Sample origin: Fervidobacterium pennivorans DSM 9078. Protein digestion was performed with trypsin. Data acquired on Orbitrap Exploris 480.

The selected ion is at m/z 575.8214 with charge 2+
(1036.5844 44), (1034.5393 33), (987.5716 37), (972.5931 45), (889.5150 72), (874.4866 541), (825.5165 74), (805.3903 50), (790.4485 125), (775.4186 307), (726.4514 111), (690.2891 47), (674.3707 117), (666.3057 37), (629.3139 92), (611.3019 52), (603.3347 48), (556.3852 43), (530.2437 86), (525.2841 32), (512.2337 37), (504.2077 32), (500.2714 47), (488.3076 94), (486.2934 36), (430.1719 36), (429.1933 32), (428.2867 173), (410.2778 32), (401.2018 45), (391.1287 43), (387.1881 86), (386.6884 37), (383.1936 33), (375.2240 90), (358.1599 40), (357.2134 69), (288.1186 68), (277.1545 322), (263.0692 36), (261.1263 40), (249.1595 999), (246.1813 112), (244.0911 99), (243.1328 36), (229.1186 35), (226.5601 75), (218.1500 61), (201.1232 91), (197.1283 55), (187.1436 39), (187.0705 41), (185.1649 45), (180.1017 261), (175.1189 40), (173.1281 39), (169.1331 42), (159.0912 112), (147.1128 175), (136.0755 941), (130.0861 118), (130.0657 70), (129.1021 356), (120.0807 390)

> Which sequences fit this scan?
YIVTADIEVK
Posterior probability: 99%
Other possibilities: nothing close

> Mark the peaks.
129.1021 -> y1-H2O+; 130.0861 -> y1-NH3+; 136.0755 -> immonium Y; 147.1128 -> y1+; 173.1281 -> internal VT-CO; 187.0705 -> internal AD; 201.1232 -> internal VT; 229.1186 -> internal DI; 243.1328 -> internal IE; 246.1813 -> y2+; 249.1595 -> a2+; 277.1545 -> b2+; 288.1186 -> internal TAD; 357.2134 -> y3-H2O+; 358.1599 -> internal DIE; 375.2240 -> y3+; 387.1881 -> internal VTAD; 401.2018 -> internal TADI; 488.3076 -> y4+; 603.3347 -> y5+; 674.3707 -> y6+; 775.4186 -> y7+; 874.4866 -> y8+; 987.5716 -> y9+
Probably mixed in: LM[Oxidation]DQWFVSM[Oxidation]KPLAK (3+, m/z 575.96): 218.1500 -> y2+; 261.1263 -> b2+; 428.2867 -> y4+; 556.3852 -> y5+; 690.2891 -> b5+; 790.4485 -> y7+; 889.5150 -> y8+; 1036.5844 -> y9+